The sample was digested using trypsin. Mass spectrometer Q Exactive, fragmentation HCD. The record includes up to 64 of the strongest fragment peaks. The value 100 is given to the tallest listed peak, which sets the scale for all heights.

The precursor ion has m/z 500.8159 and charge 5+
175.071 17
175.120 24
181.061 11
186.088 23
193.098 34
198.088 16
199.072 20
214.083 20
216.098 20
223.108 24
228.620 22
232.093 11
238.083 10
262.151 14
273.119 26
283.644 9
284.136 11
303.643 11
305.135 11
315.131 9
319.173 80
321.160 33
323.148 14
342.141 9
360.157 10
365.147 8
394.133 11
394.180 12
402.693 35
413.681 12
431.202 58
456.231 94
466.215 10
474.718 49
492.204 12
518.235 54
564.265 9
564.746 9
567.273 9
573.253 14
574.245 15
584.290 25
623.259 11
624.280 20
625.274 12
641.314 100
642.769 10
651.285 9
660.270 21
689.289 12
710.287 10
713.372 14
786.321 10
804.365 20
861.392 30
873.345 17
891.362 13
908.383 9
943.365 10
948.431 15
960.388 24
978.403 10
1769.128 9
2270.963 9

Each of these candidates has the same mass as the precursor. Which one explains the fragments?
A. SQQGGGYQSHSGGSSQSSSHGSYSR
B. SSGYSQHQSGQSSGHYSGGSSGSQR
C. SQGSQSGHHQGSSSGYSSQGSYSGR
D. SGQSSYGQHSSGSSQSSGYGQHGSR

Answer: D

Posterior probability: 0.95
Matched peaks: 175.071 is internal SS, 175.120 is y1, 186.088 is internal GQ, 198.088 is internal QS-H2O, 214.083 is internal SSG-H2O, 216.098 is internal QS, 228.620 is y4²⁺, 232.093 is internal SSG, 262.151 is y2, 273.119 is b3, 283.644 is y5-H2O²⁺, 284.136 is y5-NH3²⁺, 319.173 is y3, 321.160 is y6²⁺, 323.148 is internal GQH, 342.141 is b4-H2O, 360.157 is b4, 365.147 is internal SGYG, 394.180 is y7-NH3²⁺, 402.693 is y7²⁺, 431.202 is y8²⁺, 456.231 is y4, 474.718 is y9²⁺, 518.235 is y10²⁺, 567.273 is y5-NH3, 573.253 is y11-H2O²⁺, 584.290 is y5, 624.280 is y6-NH3, 641.314 is y6, 660.270 is b14-H2O²⁺, 689.289 is y14-NH3²⁺, 804.365 is y7, 861.392 is y8, 908.383 is y18-H2O²⁺, 948.431 is y9